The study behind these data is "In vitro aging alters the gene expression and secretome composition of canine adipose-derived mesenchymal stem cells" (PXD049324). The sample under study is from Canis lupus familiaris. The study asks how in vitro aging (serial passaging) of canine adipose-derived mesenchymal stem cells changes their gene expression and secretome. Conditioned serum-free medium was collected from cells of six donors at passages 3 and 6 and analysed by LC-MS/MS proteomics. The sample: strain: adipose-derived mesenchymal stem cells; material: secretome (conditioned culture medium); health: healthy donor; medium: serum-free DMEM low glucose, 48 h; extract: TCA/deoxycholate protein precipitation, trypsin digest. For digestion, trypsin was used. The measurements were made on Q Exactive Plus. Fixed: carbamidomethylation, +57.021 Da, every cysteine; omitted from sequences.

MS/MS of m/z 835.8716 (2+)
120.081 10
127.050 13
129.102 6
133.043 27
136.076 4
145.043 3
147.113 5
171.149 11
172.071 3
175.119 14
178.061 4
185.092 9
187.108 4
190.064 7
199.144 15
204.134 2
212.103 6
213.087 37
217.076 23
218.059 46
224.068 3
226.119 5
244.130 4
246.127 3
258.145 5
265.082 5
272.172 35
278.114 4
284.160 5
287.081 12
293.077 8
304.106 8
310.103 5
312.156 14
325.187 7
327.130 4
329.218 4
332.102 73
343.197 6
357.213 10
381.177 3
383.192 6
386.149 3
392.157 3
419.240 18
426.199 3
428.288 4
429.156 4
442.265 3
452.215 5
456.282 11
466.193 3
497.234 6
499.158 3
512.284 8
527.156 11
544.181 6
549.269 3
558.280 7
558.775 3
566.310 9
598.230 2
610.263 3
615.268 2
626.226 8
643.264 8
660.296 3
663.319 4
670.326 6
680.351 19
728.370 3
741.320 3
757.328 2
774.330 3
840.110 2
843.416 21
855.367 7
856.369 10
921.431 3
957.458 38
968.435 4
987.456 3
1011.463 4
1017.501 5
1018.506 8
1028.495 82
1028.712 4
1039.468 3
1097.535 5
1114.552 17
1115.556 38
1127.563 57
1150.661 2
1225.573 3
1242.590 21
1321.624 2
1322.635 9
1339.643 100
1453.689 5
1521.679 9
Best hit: CGNPDVANYNFFPR (99%)
Precursor mass error: -1.2 ppm; Share of listed intensity explained: 66%; Backbone bonds with an ion: 12 of 13
Ions assigned: imm F 120.081; a1+ 133.043; imm Y 136.076; int. GN 172.071; y1+ 175.119; int. PD-CO 185.092; a2+ 190.064; int. NP 212.103; int. PD 213.087; b2+ 218.059; y2+ 272.172; int. NY 278.114; a3+ 304.106; int. PDV 312.156; int. NPD 327.130; b3+ 332.102; int. PDVA 383.192; int. NYN 392.157; y3+ 419.240; int. NPDV 426.199; b4+ 429.156; int. PDVAN 497.234; b5-NH3+ 527.156; b5+ 544.181; y4+ 566.310; b6-NH3+ 626.226; int. PDVANY 660.296; y5-NH3+ 663.319; y11++ 670.326; y5+ 680.351; y6+ 843.416; y7+ 957.458; y8-NH3+ 1011.463; y8+ 1028.495; y9+ 1127.563; y10-NH3+ 1225.573; y10+ 1242.590; y11-H2O+ 1321.624; y11+ 1339.643; y12+ 1453.689